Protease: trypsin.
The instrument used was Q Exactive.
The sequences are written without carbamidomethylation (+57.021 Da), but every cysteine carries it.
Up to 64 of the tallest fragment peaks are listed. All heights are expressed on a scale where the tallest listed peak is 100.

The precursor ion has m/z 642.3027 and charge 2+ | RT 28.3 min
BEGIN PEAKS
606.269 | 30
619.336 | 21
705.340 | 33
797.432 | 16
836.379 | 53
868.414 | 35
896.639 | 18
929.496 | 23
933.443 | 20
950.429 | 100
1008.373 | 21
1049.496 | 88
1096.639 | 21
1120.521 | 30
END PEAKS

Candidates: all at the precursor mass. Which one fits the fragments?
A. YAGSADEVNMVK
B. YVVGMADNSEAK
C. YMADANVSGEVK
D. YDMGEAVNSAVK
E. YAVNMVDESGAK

Candidate E. The counts of b and y ions that match are 2 for A, 1 for B, 1 for C, 1 for D and 6 for E.

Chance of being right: 0.99
Assigned peaks:
mz,ion
606.269,y6
705.340,y7
836.379,y8
950.429,y9
1049.496,y10
1120.521,y11